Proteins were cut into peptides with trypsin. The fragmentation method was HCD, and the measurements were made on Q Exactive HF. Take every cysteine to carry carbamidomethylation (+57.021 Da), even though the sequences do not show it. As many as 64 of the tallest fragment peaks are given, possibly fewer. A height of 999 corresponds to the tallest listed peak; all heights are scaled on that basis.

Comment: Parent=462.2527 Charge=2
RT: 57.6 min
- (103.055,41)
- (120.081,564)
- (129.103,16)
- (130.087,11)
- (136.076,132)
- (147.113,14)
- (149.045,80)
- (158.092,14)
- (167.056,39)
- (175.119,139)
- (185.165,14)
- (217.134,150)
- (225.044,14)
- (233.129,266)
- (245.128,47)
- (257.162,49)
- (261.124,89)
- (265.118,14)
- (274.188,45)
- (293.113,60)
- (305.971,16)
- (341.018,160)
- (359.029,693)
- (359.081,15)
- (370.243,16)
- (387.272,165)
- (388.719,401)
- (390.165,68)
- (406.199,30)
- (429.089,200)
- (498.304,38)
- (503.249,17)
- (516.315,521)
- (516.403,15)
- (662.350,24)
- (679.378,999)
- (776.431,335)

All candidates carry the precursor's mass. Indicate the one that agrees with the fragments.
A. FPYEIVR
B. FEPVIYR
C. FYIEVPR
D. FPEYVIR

A
Matched b and y ions stand at 8 for A, 3 for B, 3 for C and 6 for D.

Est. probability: 99%
Explained peaks: 120.081 imm F, 136.076 imm Y, 158.092 y1-NH3, 175.119 y1, 217.134 a2, 233.129 int PY-CO, 245.128 b2, 257.162 y2-NH3, 261.124 int PY, 265.118 int YE-CO, 274.188 y2, 293.113 int YE, 370.243 y3-NH3, 387.272 y3, 388.719 y6++, 390.165 int PYE, 406.199 int YEI, 498.304 y4-H2O, 503.249 int PYEI, 516.315 y4, 662.350 y5-NH3, 679.378 y5, 776.431 y6